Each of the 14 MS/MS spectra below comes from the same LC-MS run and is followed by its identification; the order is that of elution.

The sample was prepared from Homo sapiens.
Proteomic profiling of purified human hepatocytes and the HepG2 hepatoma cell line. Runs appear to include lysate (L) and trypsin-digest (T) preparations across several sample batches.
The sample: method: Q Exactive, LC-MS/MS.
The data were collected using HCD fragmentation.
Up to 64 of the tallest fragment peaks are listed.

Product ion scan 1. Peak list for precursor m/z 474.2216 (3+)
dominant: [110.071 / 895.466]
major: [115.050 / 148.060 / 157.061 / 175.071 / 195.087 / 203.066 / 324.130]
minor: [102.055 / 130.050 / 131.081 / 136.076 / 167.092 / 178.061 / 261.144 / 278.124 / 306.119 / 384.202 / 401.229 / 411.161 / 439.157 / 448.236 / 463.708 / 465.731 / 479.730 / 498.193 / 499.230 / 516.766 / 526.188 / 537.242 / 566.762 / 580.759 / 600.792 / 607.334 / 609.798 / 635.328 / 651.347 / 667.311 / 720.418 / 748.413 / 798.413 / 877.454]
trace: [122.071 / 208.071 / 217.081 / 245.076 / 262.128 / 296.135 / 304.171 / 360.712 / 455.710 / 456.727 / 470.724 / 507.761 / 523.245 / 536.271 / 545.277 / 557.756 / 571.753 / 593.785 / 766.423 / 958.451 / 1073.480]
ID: SDEGHPFRAYLE
Est. probability: 0.99
Lower-ranked matches: none
Intensity explained: 72%
Order not shown by the fragments: none
Interpreted peaks:
  102.055 E immonium
  110.071 H immonium
  130.050 y1-18
  136.076 Y immonium
  148.060 y1
  167.092 internal-GH-28
  175.071 a2
  195.087 internal-GH
  203.066 b2
  217.081 internal-DE-28
  245.076 internal-DE
  261.144 y2
  306.119 internal-EGH-18
  324.130 internal-EGH
  401.229 internal-PFR
  439.157 internal-DEGH
  448.236 y7^2
  463.708 b8^2
  498.193 a5
  499.230 b9^2
  507.761 y8-18^2
  516.766 y8^2
  526.188 b5
  536.271 y9-18^2
  545.277 y9^2
  571.753 b10-18^2
  580.759 b10^2
  600.792 y10-18^2
  609.798 y10^2
  635.328 internal-PFRAY
  651.347 y5
  667.311 y11^2
  748.413 internal-PFRAYL
  798.413 y6
  877.454 y7-18
  895.466 y7

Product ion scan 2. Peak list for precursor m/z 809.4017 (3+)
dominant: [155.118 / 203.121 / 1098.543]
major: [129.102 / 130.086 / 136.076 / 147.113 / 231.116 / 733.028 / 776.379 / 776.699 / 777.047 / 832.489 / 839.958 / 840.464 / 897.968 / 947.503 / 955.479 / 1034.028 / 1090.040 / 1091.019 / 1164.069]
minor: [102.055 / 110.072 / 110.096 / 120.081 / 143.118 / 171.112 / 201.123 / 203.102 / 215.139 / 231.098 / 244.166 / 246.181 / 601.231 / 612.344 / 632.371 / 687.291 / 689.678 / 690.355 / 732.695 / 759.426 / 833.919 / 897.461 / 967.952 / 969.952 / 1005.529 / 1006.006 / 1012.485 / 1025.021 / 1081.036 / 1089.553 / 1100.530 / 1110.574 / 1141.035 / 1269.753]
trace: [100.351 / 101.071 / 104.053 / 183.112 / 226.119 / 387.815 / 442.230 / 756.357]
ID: VMEGTDDGRLLEYDTVTREVK
Est. probability: 0.99
Lower-ranked matches: none
Intensity explained: 66%
Order not shown by the fragments: T5-D6, G8-E12, T15-V16, T17-E19
Interpreted peaks:
  102.055 E immonium
  104.053 M immonium
  129.102 y1-18
  130.086 y1-17
  136.076 Y immonium
  147.113 y1
  183.112 internal-TV-18
  201.123 internal-TV
  203.121 a2
  231.116 b2
  246.181 y2
  632.371 y5
  689.678 y18^3
  732.695 y19^3
  776.379 y20^3
  832.489 y7
  839.958 y14^2
  840.464 y14^2 M+1
  897.461 y15^2
  947.503 y8
  1005.529 y17^2
  1025.021 y18-18^2
  1034.028 y18^2
  1089.553 y19-18^2
  1090.040 y19-17^2
  1091.019 b19^2
  1098.543 y19^2
  1110.574 y9
  1164.069 y20^2

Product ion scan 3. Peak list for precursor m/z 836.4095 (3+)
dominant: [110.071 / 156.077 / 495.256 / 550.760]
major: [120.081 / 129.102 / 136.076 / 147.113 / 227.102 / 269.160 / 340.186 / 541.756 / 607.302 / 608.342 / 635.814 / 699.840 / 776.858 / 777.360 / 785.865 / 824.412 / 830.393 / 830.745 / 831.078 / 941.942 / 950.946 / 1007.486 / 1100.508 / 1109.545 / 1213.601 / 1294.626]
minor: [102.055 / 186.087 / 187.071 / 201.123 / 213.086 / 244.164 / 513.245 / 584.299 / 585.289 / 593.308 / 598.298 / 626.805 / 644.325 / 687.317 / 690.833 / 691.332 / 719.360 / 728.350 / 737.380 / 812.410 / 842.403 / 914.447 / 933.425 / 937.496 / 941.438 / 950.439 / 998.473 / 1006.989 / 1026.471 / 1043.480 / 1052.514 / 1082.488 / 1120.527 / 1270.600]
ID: ETYHRINEGIGQGDLSELPELH
Est. probability: 0.99
Lower-ranked matches: none
Intensity explained: 81%
Order not shown by the fragments: E1-R5, I6-N7, P19-E20
Interpreted peaks:
  102.055 a1
  110.071 H immonium
  136.076 Y immonium
  156.077 y1
  186.087 internal-GQ
  187.071 internal-EG
  201.123 internal-LS
  213.086 b2-18
  227.102 internal-PE
  269.160 y2
  340.186 internal-ELP
  495.256 y4
  513.245 b8-18^2
  541.756 b9-18^2
  550.760 b9^2
  598.298 b10-18^2
  607.302 b10^2
  608.342 y5
  626.805 b11-18^2
  635.814 b11^2
  687.317 b5
  690.833 b12-18^2
  691.332 b12-17^2
  699.840 b12^2
  728.350 b13^2
  737.380 y6
  776.858 b14-18^2
  777.360 b14-17^2
  785.865 b14^2
  824.412 y7
  842.403 b15^2
  914.447 b7
  937.496 y8
  941.438 b17-18^2
  941.942 b17-18^2 M+1
  950.439 b17^2
  998.473 b18-17^2
  1006.989 b18^2
  1007.486 b18^2 M+1
  1026.471 b8-17
  1043.480 b8
  1052.514 y9
  1082.488 b9-18
  1100.508 b9
  1109.545 y10
  1213.601 b10
  1270.600 b11
  1294.626 y12

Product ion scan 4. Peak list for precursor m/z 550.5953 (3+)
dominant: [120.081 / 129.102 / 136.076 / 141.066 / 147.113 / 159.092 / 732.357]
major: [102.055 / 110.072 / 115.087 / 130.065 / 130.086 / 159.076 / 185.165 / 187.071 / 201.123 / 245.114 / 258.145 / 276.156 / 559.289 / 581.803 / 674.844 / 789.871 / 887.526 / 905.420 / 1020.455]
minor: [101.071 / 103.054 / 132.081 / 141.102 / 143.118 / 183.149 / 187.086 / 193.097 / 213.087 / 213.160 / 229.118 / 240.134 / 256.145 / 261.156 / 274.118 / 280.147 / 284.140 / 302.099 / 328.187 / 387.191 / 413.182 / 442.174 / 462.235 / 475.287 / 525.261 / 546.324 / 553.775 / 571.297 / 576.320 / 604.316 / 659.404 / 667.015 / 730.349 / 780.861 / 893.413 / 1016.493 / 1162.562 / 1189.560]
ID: ADDWLRYGNPWEK
Est. probability: 0.99
Lower-ranked matches: none
Intensity explained: 57%
Order not shown by the fragments: G8-N9
Interpreted peaks:
  102.055 E immonium
  129.102 y1-18
  130.086 y1-17
  136.076 Y immonium
  147.113 y1
  159.076 a2
  159.092 W immonium
  187.071 b2
  256.145 internal-PW-28
  258.145 y2-18
  276.156 y2
  280.147 y4^2
  284.140 internal-PW
  302.099 b3
  413.182 internal-PWE
  462.235 y3
  525.261 y8^2
  559.289 y4
  571.297 internal-DWLR
  581.803 y9^2
  674.844 y10^2
  730.349 y6
  732.357 y11^2
  780.861 y12-18^2
  789.871 y12^2
  893.413 y7

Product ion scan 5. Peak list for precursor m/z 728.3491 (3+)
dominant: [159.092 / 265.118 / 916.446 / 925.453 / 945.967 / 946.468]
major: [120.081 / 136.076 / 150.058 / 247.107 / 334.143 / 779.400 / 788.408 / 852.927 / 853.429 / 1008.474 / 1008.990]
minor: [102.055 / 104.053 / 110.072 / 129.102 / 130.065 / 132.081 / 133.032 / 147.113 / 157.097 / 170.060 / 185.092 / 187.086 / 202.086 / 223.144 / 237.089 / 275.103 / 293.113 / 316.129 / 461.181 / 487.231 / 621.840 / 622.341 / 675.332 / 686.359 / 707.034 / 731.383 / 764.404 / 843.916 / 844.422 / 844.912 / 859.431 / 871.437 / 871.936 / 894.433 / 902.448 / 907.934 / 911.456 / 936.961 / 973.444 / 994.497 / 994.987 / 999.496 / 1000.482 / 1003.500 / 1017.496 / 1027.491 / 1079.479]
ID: EYWENLRIASGRPYNPSM
Est. probability: 0.99
Lower-ranked matches: none
Intensity explained: 74%
Order not shown by the fragments: L6-N15
Interpreted peaks:
  102.055 a1
  104.053 M immonium
  136.076 Y immonium
  150.058 y1
  157.097 internal-PS-28
  159.092 W immonium
  185.092 internal-PS
  237.089 y2
  265.118 a2
  275.103 b2-18
  293.113 b2
  316.129 y3-18
  334.143 y3
  461.181 b3-18
  487.231 b7-18^2
  731.383 y13^2
  779.400 y14-18^2
  788.408 y14^2
  843.916 y15-18^2
  844.422 y15-17^2
  852.927 y15^2
  853.429 y15^2 M+1
  859.431 b14-18^2
  916.446 b15-18^2
  925.453 b15^2
  936.961 y16-18^2
  945.967 y16^2
  946.468 y16^2 M+1
  973.444 b7-18
  1008.990 b17-17^2
  1017.496 b17^2
  1027.491 y17^2

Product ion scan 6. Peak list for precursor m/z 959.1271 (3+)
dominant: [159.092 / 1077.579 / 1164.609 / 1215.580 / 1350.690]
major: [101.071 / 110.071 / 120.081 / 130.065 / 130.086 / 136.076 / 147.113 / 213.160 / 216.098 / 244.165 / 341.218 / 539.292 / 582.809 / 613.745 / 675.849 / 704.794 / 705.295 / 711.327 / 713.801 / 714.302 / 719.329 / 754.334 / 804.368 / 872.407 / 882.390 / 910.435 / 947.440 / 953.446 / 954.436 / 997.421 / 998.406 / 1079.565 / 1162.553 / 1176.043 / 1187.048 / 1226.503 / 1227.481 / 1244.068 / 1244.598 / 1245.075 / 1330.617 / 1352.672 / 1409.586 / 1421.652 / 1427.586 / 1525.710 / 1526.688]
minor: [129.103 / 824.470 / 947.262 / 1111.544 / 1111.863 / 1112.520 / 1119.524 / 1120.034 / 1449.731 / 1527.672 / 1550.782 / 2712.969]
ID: [Acetyl]-MFRNQYDNDVTVWSPQGRIHQIE
Est. probability: 0.90
Lower-ranked matches: none
Intensity explained: 48%
Order not shown by the fragments: M1-Q5, N8-D9, V10-T11, P15-H20, Q21-E23
Interpreted peaks:
  101.071 Q immonium
  110.071 H immonium
  120.081 F immonium
  136.076 Y immonium
  159.092 W immonium
  539.292 y9^2
  582.809 y10^2
  613.745 b9^2
  675.849 y11^2
  704.794 b11-18^2
  705.295 b11-17^2
  713.801 b11^2
  714.302 b11^2 M+1
  719.329 b5
  754.334 b12-18^2
  882.390 b6
  953.446 precursor-17^3
  997.421 b7
  1077.579 y9
  1164.609 y10
  1244.068 b20^2
  1350.690 y11
  1409.586 b11-17

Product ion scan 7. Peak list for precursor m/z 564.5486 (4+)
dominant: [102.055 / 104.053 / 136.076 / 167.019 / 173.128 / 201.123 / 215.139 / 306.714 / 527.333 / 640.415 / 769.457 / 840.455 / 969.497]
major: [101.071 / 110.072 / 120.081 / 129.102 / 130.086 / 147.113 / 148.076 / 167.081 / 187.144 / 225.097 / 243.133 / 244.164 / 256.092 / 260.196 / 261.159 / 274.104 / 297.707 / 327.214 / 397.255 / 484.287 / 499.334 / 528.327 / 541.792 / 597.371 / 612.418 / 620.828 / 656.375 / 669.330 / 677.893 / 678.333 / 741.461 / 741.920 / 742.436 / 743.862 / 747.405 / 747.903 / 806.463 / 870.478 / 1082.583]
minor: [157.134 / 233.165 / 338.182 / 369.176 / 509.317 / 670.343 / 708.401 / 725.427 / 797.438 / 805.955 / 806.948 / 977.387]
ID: IGRISIEMN[Deamidated]GTLEDQLSHLK
Est. probability: 0.99
Lower-ranked matches: none
Intensity explained: 64%
Order not shown by the fragments: I1-R3, I4-S5, M8-N9, G10-T11
Interpreted peaks:
  101.071 Q immonium
  102.055 E immonium
  104.053 M immonium
  110.072 H immonium
  129.102 y1-18
  130.086 y1-17
  147.113 y1
  173.128 internal-IS-28
  187.144 internal-TL-28
  201.123 internal-IS
  215.139 internal-TL
  225.097 internal-SH
  243.133 internal-IE
  256.092 internal-N[Deamidated]GT-18
  260.196 y2
  274.104 internal-N[Deamidated]GT
  327.214 b3
  338.182 internal-LSH
  397.255 y3
  484.287 y4
  499.334 a5
  509.317 b5-18
  527.333 b5
  541.792 y9^2
  597.371 y5
  612.418 a6
  620.828 y11^2
  640.415 b6
  708.401 y6-17
  725.427 y6
  741.461 a7
  743.862 y13^2
  769.457 b7
  840.455 y7
  969.497 y8
  1082.583 y9

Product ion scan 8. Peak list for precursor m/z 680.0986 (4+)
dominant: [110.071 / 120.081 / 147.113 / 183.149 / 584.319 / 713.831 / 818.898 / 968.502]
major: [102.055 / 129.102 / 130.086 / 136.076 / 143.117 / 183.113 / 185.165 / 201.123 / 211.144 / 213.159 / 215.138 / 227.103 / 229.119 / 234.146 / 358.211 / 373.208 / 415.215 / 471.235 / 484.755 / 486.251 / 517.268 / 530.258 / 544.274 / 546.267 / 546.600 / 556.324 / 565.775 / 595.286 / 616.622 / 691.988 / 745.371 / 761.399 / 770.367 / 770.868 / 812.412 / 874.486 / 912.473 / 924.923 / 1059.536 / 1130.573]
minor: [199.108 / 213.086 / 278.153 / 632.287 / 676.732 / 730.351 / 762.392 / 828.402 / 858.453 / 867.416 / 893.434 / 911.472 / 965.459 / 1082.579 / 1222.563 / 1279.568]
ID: IYHGIPMVGIPLFADQHDNIAHMK
Est. probability: 0.99
Lower-ranked matches: none
Intensity explained: 61%
Order not shown by the fragments: I1-G4, P6-M7, F13-Q16, D18-I20
Interpreted peaks:
  110.071 H immonium
  120.081 F immonium
  129.102 y1-18
  130.086 y1-17
  136.076 Y immonium
  147.113 y1
  183.149 internal-IP-28
  211.144 internal-IP
  278.153 y2
  358.211 internal-PLF
  415.215 y3
  471.235 b4
  484.755 b9^2
  486.251 y4
  544.274 internal-PLFAD
  546.267 y14^3
  546.600 y14^3 M+1
  556.324 a5
  584.319 b5
  713.831 y12^2
  770.367 y13^2
  770.868 y13^2 M+1
  812.412 b7
  818.898 y14^2
  828.402 y7
  911.472 b8
  965.459 y8
  968.502 b9

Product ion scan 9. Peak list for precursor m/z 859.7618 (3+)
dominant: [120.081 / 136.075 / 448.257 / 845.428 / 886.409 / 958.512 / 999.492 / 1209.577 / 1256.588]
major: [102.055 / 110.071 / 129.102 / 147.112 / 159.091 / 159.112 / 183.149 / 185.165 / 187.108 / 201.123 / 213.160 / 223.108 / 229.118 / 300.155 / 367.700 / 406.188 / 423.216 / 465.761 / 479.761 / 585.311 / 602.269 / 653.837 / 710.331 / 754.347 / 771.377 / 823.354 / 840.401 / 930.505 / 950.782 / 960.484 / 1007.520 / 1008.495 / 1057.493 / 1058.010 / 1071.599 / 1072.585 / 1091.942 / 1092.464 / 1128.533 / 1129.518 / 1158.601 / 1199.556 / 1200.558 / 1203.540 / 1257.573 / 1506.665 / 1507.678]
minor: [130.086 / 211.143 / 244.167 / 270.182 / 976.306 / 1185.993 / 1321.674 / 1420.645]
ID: LDRFANQILSYGAELDADHPGFK
Est. probability: 0.99
Lower-ranked matches: none
Intensity explained: 59%
Order not shown by the fragments: L1-D2, R3-Q7, A17-D18, P20-F22
Interpreted peaks:
  102.055 E immonium
  110.071 H immonium
  120.081 F immonium
  129.102 y1-18
  130.086 y1-17
  136.075 Y immonium
  147.112 y1
  201.123 a2
  229.118 b2
  300.155 internal-LDA
  423.216 b7^2
  448.257 y4
  479.761 b8^2
  585.311 y5
  710.331 y13^2
  754.347 y7-17
  771.377 y7
  845.428 b7
  886.409 y8
  958.512 b8
  999.492 y9
  1071.599 b9
  1128.533 y10
  1199.556 y11
  1200.558 y11 M+1
  1256.588 y12
  1321.674 b11
  1506.665 y14
  1507.678 y14 M+1

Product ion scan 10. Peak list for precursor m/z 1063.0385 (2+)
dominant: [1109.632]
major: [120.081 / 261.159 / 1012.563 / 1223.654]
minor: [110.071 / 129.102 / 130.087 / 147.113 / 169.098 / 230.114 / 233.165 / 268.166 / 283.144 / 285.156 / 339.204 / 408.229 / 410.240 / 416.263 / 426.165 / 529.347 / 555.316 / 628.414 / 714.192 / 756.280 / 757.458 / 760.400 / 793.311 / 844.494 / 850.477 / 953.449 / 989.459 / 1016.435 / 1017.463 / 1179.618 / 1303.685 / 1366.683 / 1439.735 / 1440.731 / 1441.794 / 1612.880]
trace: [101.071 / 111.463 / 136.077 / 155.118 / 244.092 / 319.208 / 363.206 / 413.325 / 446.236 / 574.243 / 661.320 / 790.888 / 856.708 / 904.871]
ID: IFFYDSENPPASEVLRIQ
Est. probability: 0.99
Lower-ranked matches: none
Intensity explained: 60%
Order not shown by the fragments: I1-F2, Y4-D5, S6-E7, P10-A11, R16-Q18
Interpreted peaks:
  101.071 Q immonium
  120.081 F immonium
  136.077 Y immonium
  169.098 internal-PA
  233.165 a2
  244.092 internal-EN
  261.159 b2
  408.229 b3
  416.263 y3
  426.165 internal-FYD
  529.347 y4
  555.316 y10^2
  628.414 y5
  757.458 y6
  844.494 y7
  1012.563 y9
  1016.435 b8
  1109.632 y10
  1223.654 y11
  1439.735 y13

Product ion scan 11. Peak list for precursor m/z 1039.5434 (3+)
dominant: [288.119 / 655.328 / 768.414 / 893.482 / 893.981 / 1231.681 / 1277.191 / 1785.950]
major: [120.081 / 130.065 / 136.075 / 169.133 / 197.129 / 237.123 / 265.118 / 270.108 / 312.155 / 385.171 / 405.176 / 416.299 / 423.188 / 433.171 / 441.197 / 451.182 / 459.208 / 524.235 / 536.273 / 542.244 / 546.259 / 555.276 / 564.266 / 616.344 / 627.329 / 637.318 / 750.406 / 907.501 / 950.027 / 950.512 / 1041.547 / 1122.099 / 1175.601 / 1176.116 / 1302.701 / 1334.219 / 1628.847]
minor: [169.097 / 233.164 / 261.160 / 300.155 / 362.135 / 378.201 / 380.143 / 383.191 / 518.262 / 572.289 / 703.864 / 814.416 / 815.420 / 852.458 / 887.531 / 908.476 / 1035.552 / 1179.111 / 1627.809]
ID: ADTYLPVDETLIPTGEVAPVQGTAFDLRK
Est. probability: 0.90
Lower-ranked matches: none
Intensity explained: 70%
Order not shown by the fragments: A1-T3, P6-V7, D8-L11, P13-A18, P19-V20, G22-D26, L27-K29
Interpreted peaks:
  120.081 F immonium
  136.075 Y immonium
  169.097 internal-AP
  169.133 internal-PV-28
  197.129 internal-PV
  237.123 internal-TY-28
  265.118 internal-TY
  270.108 b3-18
  288.119 b3
  300.155 internal-EVA
  312.155 internal-PVD
  362.135 internal-DTY-18
  378.201 internal-TYL
  380.143 internal-DTY
  385.171 internal-PTGE
  416.299 y3
  423.188 a4
  433.171 b4-18
  441.197 internal-PVDE
  451.182 b4
  459.208 internal-DETL
  536.273 a5
  542.244 internal-PVDET
  546.259 b5-18
  555.276 internal-PTGEVA
  564.266 b5
  616.344 y11^2
  655.328 internal-PVDETL
  893.482 y17^2
  893.981 y17^2 M+1
  907.501 y8
  950.027 y18^2
  1035.552 y9
  1179.111 y22^2
  1231.681 y11
  1277.191 y24^2
  1785.950 y17

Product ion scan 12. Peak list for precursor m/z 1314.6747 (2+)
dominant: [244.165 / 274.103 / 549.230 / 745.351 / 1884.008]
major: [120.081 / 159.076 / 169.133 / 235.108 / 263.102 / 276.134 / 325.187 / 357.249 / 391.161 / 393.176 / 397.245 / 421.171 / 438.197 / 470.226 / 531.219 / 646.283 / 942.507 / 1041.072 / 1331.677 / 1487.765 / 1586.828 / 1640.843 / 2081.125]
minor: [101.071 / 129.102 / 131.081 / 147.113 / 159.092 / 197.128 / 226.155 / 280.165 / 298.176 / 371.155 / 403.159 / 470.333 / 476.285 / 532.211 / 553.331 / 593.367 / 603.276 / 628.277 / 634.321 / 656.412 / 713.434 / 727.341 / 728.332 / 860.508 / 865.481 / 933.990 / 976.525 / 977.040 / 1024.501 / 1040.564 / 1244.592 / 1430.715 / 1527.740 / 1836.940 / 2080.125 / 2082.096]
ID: SADFQPVPSIVGVNNNEFGWLIPK
Est. probability: 0.99
Lower-ranked matches: none
Intensity explained: 86%
Order not shown by the fragments: S1-A2, P8-I10, G12-V13, N14-E17
Interpreted peaks:
  101.071 Q immonium
  120.081 F immonium
  129.102 y1-18
  131.081 a2
  147.113 y1
  159.076 b2
  159.092 W immonium
  169.133 internal-PV-28
  197.128 internal-PV
  226.155 y2-18
  235.108 internal-DF-28
  244.165 y2
  263.102 internal-DF
  274.103 b3
  276.134 internal-FQ
  280.165 internal-PSI-18
  298.176 internal-PSI
  325.187 internal-QPV
  357.249 y3
  391.161 internal-DFQ
  393.176 a4
  397.245 internal-VPSI
  403.159 b4-18
  421.171 b4
  470.333 y4
  531.219 b5-18
  549.230 b5
  553.331 internal-PSIVGV
  593.367 internal-PVPSIV
  628.277 b6-18
  646.283 b6
  656.412 y5
  713.434 y6
  727.341 b7-18
  745.351 b7
  860.508 y7
  933.990 y17-17^2
  942.507 y17^2
  1024.501 b10-18
  1040.564 y19^2
  1041.072 y19^2 M+1
  1331.677 y11
  1487.765 y13
  1586.828 y14
  1884.008 y17
  2080.125 y19
  2081.125 y19 M+1

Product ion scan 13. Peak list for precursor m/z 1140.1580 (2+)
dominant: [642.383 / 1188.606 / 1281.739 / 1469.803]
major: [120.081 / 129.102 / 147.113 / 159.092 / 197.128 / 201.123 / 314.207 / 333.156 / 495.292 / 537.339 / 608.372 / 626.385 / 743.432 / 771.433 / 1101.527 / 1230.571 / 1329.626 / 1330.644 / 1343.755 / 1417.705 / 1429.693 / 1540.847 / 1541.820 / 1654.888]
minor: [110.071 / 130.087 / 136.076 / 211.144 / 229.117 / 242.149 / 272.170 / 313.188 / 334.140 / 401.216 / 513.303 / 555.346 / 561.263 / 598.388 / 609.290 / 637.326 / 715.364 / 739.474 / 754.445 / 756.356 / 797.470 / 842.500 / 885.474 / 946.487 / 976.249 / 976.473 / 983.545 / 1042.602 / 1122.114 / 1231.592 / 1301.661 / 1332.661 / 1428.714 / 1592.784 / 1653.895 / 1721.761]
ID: SLLLAGAIAGMPAASLVTPADVIK
Est. probability: 0.99
Lower-ranked matches: none
Intensity explained: 47%
Order not shown by the fragments: S1-L2, L4-G6, G10-M11, P12-A14, S15-L16, P19-I23
Interpreted peaks:
  129.102 y1-18
  130.087 y1-17
  147.113 y1
  201.123 b2
  242.149 internal-LAG
  313.188 internal-LAGA
  314.207 b3
  537.339 b6-18
  555.346 b6
  598.388 a7
  608.372 b7-18
  626.385 b7
  642.383 y6
  739.474 b8
  743.432 y7
  842.500 y8
  983.545 y21^2
  1042.602 y10
  1281.739 y13
  1469.803 y15
  1540.847 y16
  1653.895 y17

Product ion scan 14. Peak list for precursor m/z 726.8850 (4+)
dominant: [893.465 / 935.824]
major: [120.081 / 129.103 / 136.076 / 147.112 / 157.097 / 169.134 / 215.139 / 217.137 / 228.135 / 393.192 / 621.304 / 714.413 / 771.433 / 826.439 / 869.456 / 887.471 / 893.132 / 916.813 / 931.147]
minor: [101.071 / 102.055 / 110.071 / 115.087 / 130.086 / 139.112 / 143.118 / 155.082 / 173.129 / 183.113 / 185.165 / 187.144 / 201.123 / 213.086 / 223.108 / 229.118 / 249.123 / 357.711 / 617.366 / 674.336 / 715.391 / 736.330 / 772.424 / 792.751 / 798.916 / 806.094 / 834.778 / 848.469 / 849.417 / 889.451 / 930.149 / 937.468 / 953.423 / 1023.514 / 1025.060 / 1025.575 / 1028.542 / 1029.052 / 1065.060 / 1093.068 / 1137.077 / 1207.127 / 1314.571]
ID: VGAAETTLTELRRTVQSLEIDLDSMR
Est. probability: 0.90
Lower-ranked matches: none
Intensity explained: 47%
Order not shown by the fragments: T7-E19, L22-D23, S24-R26
Interpreted peaks:
  101.071 Q immonium
  102.055 E immonium
  129.103 a2
  157.097 b2
  228.135 b3
  393.192 y3
  621.304 y5
  736.330 y6
  792.751 y20^3
  826.439 y21^3
  849.417 y7
  869.456 y22^3
  893.132 y23^3
  893.465 y23^3 M+1
  916.813 y24^3
  935.824 y25^3